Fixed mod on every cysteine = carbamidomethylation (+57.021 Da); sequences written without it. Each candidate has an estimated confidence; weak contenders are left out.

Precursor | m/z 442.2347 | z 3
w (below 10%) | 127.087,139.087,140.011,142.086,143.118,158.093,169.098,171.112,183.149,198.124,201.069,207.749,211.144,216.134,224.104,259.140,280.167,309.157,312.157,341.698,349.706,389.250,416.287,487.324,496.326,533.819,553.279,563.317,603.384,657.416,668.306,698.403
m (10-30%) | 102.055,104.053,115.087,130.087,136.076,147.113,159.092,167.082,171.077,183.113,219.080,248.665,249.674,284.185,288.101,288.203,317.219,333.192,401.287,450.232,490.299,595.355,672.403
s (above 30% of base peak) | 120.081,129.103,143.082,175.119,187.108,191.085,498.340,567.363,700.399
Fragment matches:
* 175.12 = y1 +R
* 288.20 = y2 +L
* 401.29 = y3 +I
* 498.34 = y4 +P
* 249.67 = y4 2+
* 158.09 = y1-NH3
* 567.36 = y5-H3PO4
* 284.19 = y5-H3PO4 2+
* 136.08 = immonium Y
Top hit: RYRSPS(+79.97)PILR, fairly high, 95%
Modifications: phosphorylation on S6
Molecular formula: C55H94N19O17P
Theoretical neutral mass: 1323.6813 Da
Explained intensity: 27%
Precursor neutral mass: 1323.682 Da

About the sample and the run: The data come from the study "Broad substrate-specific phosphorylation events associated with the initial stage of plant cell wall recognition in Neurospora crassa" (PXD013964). The sample was obtained from Neurospora crassa. Mycelia lysed, reduced, alkylated, trypsin digested, C18 desalted; 200 µg peptides enriched for phosphopeptides by Fe3+-NTA IMAC; label-free LC-MS/MS on Q Exactive (HF) for global and phospho-proteome. Recorded for this sample: strain: FGSC 2489; genotype: wild type; medium: Vogel's salts, pre-grown on 2% sucrose; treatment: glucomannodextrins; dose: 2 mM; time: 2 minute; extract: IMAC phosphopeptide enrichment.